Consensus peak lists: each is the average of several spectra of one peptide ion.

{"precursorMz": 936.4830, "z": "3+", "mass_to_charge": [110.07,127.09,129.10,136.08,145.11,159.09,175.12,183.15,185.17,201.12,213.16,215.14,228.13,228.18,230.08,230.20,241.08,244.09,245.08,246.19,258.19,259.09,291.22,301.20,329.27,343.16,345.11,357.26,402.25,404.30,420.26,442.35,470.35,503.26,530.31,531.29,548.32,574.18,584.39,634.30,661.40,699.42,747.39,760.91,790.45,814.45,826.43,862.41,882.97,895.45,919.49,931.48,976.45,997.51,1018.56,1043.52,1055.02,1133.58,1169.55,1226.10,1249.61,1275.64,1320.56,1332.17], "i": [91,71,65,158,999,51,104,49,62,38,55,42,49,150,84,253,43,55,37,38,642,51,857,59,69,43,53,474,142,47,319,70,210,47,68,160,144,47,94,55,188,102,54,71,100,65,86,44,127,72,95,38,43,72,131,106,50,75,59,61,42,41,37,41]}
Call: (itraq4)-LVLNDDNDIMK(itraq4)DDVEELQEK(itraq4) [99%]
Elemental formula: C111[13C]9H199N28[15N]3O43S
Calculated monoisotopic mass: 2806.4272 Da
Explained intensity: 83%
Residues the ladder does not order: N7-D8, K11-D12
Peak assignments:
mz,ion
145.11,cleaved tag
291.22,y1
258.19,b1
357.26,b2
420.26,y2
230.20,a1
470.35,b3
661.40,y4
531.29,y3-NH3
548.32,y3
402.25,y2-H2O
1018.56,y7
882.97,y12 2+
1043.52,b8
699.42,b5
790.45,y5
919.49,y6
584.39,b4
826.43,y11 2+
230.08,internal ND
1133.58,y8
997.51,y14 2+
895.45,b13 2+
760.91,y10 2+
442.35,a3
329.27,a2
530.31,y3-H2O
814.45,b6
185.17,internal VL-CO
1226.10,y18 2+
1169.55,y17 2+
213.16,internal VL
634.30,internal MK(itraq4)DD
345.11,internal NDD
259.09,internal EE
1055.02,y15 2+
228.13,internal LN
503.26,internal K(itraq4)DD
343.16,internal LND
241.08,internal EE-H2O
1275.64,y19 2+
931.48,y13-H2O 2+

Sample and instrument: Derived from Plasmodium falciparum. Peptide fragmentation: HCD.